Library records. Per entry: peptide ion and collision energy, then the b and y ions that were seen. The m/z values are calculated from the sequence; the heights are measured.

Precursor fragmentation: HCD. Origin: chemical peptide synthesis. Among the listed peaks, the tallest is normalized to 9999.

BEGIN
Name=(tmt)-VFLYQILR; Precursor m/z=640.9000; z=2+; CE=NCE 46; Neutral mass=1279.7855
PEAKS
952.56,1100 <y7>|880.51,1700 <b5>|805.49,600 <y6>|752.45,3899 <b4>
692.41,800 <y5>|589.39,9999 <b3>|529.35,600 <y4>|476.31,8197 <b2>
401.29,600 <y3>|329.24,5200 <b1>|288.20,1200 <y2>|175.12,7797 <y1>
END

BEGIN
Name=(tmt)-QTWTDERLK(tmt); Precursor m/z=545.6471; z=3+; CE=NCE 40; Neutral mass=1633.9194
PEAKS
1176.66,100 <y7>|990.47,400 <b6>|889.53,200 <y5>|861.43,3601 <b5>
774.50,200 <y4>|746.40,700 <b4>|645.46,200 <y3>|645.36,900 <b3>
639.36,900 <y8++>|588.83,300 <y7++>|573.79,300 <b7++>|489.36,3200 <y2>
459.28,2099 <b2>|445.27,200 <y5++>|387.76,9999 <y4++>|376.28,3300 <y1>
358.23,2600 <b1>|323.23,2099 <y3++>
END

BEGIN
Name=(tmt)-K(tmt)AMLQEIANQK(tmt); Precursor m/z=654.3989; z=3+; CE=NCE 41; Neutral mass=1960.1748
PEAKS
1374.76,100 <y10>|1343.81,100 <b8>|1303.72,100 <y9>|1272.78,200 <b7>
1172.68,200 <y8>|1159.69,1200 <b6>|1059.60,300 <y7>|1030.65,1200 <b5>
931.54,700 <y6>|902.59,1500 <b4>|802.50,1400 <y5>|789.51,2199 <b3>
729.43,300 <b9++>|689.41,4799 <y4>|672.41,1100 <b8++>|658.47,1700 <b2>
636.89,1400 <b7++>|618.38,3501 <y3>|587.43,1999 <b1>|580.35,9999 <b6++>
515.83,9198 <b5++>|504.33,2700 <y2>|451.80,4899 <b4++>|395.26,8197 <b3++>
376.28,4099 <y1>|329.74,3999 <b2++>|294.22,1300 <b1++>
END

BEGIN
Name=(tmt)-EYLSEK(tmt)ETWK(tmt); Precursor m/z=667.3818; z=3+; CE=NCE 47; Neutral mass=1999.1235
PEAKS
851.43,1300 <b5>|821.47,800 <y9++>|792.45,1000 <y4>|722.39,1800 <b4>
669.37,400 <b7++>|663.40,2199 <y3>|635.36,2199 <b3>|604.85,400 <b6++>
562.36,2099 <y2>|522.28,5898 <b2>|376.28,7699 <y1>|359.21,9999 <b1>
END

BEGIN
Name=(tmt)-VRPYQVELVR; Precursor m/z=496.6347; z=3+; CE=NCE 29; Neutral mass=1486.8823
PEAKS
1214.71,600 <b8>|1101.63,400 <b7>|1003.56,700 <y8>|743.44,1100 <y6>
657.39,5000 <b9++>|615.38,3100 <y5>|607.86,9999 <b8++>|580.33,3401 <y9++>
551.32,7099 <b7++>|516.31,2300 <y4>|502.28,600 <y8++>|486.80,1000 <b6++>
485.34,200 <b2>|437.26,900 <b5++>|387.27,1600 <y3>|373.23,400 <b4++>
329.24,200 <b1>|274.19,200 <y2>|243.17,1100 <b2++>|175.12,5000 <y1>
END

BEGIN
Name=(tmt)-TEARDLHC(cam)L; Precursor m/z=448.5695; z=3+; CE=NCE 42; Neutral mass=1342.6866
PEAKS
915.51,200 <b6>|802.43,200 <b5>|531.30,400 <b3>|526.79,600 <b7++>
460.26,1400 <b2>|458.26,1200 <b6++>|401.72,9999 <b5++>|344.20,800 <b4++>
331.22,700 <b1>|292.13,600 <y2>|132.10,400 <y1>
END

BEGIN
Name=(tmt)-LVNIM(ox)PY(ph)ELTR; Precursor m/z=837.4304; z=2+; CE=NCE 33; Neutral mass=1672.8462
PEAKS
1499.74,400 <b10>|1331.61,1100 <y10>|1285.61,300 <b8>|1232.54,1000 <y9>
1156.57,300 <b7>|1118.50,400 <y8>|1005.41,1200 <y7>|858.38,5297 <y6>
816.49,3999 <b5>|669.45,6298 <b4>|556.37,5400 <b3>|518.29,200 <y4>
442.32,6098 <b2>|389.25,2400 <y3>|343.25,9999 <b1>|276.17,1800 <y2>
175.12,4899 <y1>
END

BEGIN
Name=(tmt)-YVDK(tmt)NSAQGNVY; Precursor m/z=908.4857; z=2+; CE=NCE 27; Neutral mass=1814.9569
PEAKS
1423.74,300 <y11>|1421.78,200 <b9>|1364.76,300 <b8>|1324.67,400 <y10>
1236.70,500 <b7>|1209.64,1500 <y9>|1165.66,200 <b6>|1078.63,300 <b5>
964.59,200 <b4>|817.95,9999 <b11++>|768.41,8500 <b10++>|711.39,1100 <b9++>
682.88,2700 <b8++>|618.85,700 <b7++>|607.33,1999 <b3>|583.33,400 <b6++>
580.27,200 <y5>|492.30,300 <b2>|393.23,500 <b1>
END

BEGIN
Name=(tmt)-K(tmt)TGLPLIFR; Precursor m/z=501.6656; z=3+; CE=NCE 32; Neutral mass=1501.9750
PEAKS
1068.72,400 <b6>|916.56,1700 <y8>|858.58,900 <b4>|815.51,800 <y7>
758.49,300 <y6>|745.50,300 <b3>|664.94,1600 <b8++>|645.41,5097 <y5>
591.40,6298 <b7++>|548.36,500 <y4>|534.86,9999 <b6++>|478.32,1100 <b5++>
435.27,600 <y3>|429.79,5600 <b4++>|373.25,1500 <b3++>|344.74,400 <b2++>
323.21,400 <y5++>|322.19,400 <y2>|294.22,900 <b1++>|175.12,3899 <y1>
END

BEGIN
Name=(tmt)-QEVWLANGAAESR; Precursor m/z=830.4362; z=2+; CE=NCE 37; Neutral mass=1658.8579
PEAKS
1485.75,1500 <b12>|1302.64,3100 <y12>|1269.68,400 <b10>|1198.64,600 <b9>
1173.60,3300 <y11>|1127.60,800 <b8>|1074.53,4499 <y10>|1070.58,800 <b7>
956.54,2099 <b6>|888.45,3100 <y9>|885.50,3501 <b5>|775.37,3200 <y8>
772.42,6298 <b4>|704.33,1300 <y7>|590.29,1400 <y6>|586.34,7402 <b3>
533.27,400 <y5>|487.27,9999 <b2>|462.23,500 <y4>|391.19,400 <y3>
358.23,5000 <b1>|262.15,5497 <y2>|175.12,4799 <y1>
END

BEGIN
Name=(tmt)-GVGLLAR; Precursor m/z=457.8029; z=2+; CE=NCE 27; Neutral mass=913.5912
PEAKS
740.49,6601 <b6>|669.45,7797 <b5>|628.41,800 <y6>|556.37,5698 <b4>
529.35,1200 <y5>|443.28,900 <b3>|386.26,1100 <b2>|287.19,700 <b1>
246.16,400 <y2>|175.12,9999 <y1>
END